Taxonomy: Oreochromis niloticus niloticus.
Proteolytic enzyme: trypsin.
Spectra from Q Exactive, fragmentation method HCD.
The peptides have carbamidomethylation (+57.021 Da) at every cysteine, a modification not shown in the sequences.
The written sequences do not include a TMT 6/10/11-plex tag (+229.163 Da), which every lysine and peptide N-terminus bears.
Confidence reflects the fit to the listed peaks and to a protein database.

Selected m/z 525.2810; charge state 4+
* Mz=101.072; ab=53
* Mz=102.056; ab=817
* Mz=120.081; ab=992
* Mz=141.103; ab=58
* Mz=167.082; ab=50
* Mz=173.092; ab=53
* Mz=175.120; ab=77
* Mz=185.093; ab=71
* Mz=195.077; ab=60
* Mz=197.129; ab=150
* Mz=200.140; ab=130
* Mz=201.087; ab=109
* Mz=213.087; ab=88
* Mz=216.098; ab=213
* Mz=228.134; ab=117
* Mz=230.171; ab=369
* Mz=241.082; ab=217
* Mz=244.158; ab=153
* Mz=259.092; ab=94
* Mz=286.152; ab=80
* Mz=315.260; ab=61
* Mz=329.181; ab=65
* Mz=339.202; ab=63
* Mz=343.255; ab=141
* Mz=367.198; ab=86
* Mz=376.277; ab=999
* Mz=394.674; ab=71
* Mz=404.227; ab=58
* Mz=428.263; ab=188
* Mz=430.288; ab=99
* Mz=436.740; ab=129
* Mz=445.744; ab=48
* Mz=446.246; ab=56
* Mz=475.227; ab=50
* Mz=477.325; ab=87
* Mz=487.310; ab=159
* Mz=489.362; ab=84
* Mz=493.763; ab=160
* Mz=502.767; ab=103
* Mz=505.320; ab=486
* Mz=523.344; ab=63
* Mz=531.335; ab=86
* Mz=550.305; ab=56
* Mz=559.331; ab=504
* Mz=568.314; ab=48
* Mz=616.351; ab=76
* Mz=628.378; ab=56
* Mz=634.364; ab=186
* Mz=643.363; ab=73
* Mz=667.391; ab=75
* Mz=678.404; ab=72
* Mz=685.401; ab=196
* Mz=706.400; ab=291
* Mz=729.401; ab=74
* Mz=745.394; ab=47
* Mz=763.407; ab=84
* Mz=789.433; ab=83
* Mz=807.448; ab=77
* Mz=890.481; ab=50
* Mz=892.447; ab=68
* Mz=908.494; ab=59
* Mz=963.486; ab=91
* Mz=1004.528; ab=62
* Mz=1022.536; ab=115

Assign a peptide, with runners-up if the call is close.
ISEFTTNLAEEEEK
Match confidence: 99%

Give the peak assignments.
[(376.28, "y1"), (505.32, "y2"), (634.36, "y3"), (763.41, "y4"), (892.45, "y5"), (963.49, "y6"), (343.26, "b1"), (430.29, "b2"), (559.33, "b3"), (706.40, "b4"), (807.45, "b5"), (908.49, "b6"), (1022.54, "b7"), (487.31, "y2-H2O"), (244.16, "y2-H2O++"), (616.35, "y3-H2O"), (745.39, "y4-H2O"), (789.43, "b5-H2O"), (890.48, "b6-H2O"), (1004.53, "b7-H2O"), (315.26, "a1"), (531.34, "a3"), (678.40, "a4"), (173.09, "int. AE-CO"), (200.14, "int. NL-CO"), (201.09, "int. AE"), (216.10, "int. TN"), (228.13, "int. NL"), (241.08, "int. EE-H2O"), (259.09, "int. EE"), (329.18, "int. TNL"), (102.06, "imm(E)"), (120.08, "imm(F)"), (230.17, "tag ion")]

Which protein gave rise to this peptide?
Myosin-9 (MYH9, A0A669EBV6), residues 1023 to 1036.

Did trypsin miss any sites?
None present.

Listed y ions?
y1, y2, y3, y4, y5 and y6.

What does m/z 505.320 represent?
That's y2 at m/z 505.320, in other words the last 2 residues (EK), charge 1+.